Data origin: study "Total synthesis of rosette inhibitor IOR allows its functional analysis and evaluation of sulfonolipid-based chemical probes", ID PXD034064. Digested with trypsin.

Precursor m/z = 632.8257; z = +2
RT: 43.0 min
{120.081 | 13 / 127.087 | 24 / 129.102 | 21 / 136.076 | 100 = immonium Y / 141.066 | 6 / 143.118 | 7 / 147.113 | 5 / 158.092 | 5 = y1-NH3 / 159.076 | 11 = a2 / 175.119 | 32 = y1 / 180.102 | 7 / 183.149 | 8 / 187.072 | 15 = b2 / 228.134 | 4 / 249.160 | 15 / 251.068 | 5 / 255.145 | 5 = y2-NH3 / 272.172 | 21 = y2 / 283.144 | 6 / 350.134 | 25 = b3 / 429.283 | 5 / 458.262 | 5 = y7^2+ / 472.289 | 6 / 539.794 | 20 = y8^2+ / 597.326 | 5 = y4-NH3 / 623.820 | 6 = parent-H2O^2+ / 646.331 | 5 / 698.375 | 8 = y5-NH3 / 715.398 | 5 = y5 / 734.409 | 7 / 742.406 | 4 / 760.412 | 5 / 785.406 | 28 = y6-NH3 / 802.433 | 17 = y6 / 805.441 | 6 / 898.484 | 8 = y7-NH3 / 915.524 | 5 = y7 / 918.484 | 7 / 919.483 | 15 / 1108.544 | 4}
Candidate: GEYISTWRPR - near certain, 99%
Elemental formula: C57H85N17O16
Theoretical neutral mass: 1263.6360 Da
Precursor mass error: +0.7 ppm
Explained intensity: 64%
Backbone bonds with an ion: 6 of 9
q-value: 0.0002
Species: Salpingoeca rosetta
Precursor neutral mass: 1263.637 Da
Residues whose order the peaks leave open: G1-E2, T6-R8